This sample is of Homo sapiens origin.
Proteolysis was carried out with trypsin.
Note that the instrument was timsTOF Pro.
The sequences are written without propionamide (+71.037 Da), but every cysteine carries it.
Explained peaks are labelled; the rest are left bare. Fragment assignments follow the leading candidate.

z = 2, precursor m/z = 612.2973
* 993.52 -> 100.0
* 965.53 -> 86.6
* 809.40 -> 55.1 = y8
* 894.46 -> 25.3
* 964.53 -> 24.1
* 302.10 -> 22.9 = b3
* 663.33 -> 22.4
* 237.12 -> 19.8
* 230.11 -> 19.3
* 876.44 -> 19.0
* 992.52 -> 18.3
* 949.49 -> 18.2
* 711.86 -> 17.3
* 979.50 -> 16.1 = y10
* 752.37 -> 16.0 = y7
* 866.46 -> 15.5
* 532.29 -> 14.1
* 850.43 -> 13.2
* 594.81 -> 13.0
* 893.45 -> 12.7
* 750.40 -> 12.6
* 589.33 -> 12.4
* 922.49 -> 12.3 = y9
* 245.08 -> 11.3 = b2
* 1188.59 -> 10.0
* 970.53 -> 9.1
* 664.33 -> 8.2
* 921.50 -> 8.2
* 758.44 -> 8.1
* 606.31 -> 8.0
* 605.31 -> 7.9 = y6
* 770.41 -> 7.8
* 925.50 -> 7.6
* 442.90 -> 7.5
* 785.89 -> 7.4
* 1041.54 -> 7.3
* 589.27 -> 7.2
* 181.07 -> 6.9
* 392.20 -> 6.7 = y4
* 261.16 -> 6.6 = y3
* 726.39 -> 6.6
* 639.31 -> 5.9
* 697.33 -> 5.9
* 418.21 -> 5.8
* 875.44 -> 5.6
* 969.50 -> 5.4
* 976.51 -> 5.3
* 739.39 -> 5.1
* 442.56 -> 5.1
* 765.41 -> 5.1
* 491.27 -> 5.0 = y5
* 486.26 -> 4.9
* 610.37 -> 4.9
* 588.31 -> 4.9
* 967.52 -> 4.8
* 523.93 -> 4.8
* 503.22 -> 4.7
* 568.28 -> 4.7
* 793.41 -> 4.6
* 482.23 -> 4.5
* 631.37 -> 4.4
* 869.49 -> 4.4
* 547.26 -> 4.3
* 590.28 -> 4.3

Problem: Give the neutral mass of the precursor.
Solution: 1222.580 Da [(m/z − 1.00728) × 2].

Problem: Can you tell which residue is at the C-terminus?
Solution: It is lysine (K).

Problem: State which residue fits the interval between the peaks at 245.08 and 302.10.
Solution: gap=57.02; residue=glycine (G); residue mass=57.02

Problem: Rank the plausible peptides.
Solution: DEGLGFNVMGGK (99%)